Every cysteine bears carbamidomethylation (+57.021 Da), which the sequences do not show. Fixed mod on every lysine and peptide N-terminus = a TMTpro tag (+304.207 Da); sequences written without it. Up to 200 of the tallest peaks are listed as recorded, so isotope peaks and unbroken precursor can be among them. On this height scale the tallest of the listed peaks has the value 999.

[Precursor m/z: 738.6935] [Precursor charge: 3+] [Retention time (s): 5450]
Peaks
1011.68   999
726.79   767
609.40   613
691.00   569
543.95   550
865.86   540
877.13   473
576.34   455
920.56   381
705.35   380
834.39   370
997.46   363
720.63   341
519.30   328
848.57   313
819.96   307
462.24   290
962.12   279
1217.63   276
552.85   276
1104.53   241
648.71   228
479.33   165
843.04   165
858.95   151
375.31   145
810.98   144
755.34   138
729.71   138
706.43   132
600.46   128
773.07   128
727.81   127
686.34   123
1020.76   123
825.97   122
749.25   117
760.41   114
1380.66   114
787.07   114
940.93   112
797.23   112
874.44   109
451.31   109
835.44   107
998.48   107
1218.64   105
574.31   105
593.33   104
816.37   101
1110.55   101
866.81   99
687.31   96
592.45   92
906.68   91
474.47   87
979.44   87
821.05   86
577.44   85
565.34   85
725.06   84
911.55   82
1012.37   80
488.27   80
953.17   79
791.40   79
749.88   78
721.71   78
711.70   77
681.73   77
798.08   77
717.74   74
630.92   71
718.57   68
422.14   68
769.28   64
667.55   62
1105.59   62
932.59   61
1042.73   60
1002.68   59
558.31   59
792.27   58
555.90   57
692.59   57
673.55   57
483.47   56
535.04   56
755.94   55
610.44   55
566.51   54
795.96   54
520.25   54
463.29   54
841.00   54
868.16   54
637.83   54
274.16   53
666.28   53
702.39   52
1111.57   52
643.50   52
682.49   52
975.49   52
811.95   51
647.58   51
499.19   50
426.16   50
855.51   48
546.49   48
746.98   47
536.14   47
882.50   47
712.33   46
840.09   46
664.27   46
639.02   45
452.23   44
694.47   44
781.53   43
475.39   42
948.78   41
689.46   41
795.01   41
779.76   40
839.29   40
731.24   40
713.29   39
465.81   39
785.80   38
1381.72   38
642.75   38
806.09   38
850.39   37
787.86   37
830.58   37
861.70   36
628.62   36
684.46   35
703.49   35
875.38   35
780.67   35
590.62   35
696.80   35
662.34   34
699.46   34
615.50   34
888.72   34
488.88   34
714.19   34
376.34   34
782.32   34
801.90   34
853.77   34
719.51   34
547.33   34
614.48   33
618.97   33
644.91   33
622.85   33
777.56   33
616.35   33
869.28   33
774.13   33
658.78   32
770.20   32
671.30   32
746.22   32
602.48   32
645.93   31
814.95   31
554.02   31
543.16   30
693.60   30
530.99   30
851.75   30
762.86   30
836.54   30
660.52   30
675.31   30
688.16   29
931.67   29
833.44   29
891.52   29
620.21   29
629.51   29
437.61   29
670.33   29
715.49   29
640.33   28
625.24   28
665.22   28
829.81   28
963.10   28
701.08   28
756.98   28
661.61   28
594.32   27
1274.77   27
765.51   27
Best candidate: GPDWNTELYEEGGSTVR (near certain)
Modified residues: only the fixed ones | Calculated mass: 2213.0561 Da | Matched intensity: 46% | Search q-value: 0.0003 | From protein: Phosphorylase b kinase regulatory subunit alpha, skeletal muscle isoform (Phka1, Q64649) | Residues: 793-809 | Neutral mass: 2213.059 Da | Order taken from the database: G1-D3
Peaks accounted for: y2 = 274.16; y3 = 375.31; y4 = 462.24; y5 = 519.30; y6 = 576.34; y7 = 705.35; y8 = 834.39; y9 = 997.46; y10 = 1110.55; b3 = 574.31; b4 = 760.41; b5 = 874.44; b6 = 975.49; b7 = 1104.53; b8 = 1217.63; b8^2+ = 609.40; b9 = 1380.66; b9^2+ = 691.00; b10^2+ = 755.34; b11^2+ = 819.96; b12^2+ = 848.57; b13^2+ = 877.13; b14^2+ = 920.56; b16^2+ = 1020.76; y8-18 = 816.37; y9-18 = 979.44; b8-18^2+ = 600.46; b11-18^2+ = 810.98; b14-18^2+ = 911.55; b15-18^2+ = 962.12; b16-18^2+ = 1011.68; y3 13C = 376.34; y4 13C = 463.29; y5 13C = 520.25; y6 13C = 577.44; y7 13C = 706.43; y8 13C = 835.44; b5 13C = 875.38; y9 13C = 998.48; b7 13C = 1105.59; y10 13C = 1111.57; b8 13C = 1218.64; b9 13C = 1381.72

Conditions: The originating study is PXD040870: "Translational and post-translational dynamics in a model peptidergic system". The sample is from Rattus norvegicus. Sample conditions: strain: Sprague Dawley; material: supraoptic nucleus (neuronal cell bodies); group: treatments mixed within TMT plex: control and 48 h water deprivation; fraction: 12. Proteins were proteolysed with trypsin. The measurements used Orbitrap Fusion Lumos as the mass spectrometer and CID for fragmentation. Fragment tolerance: 0.5 m/z.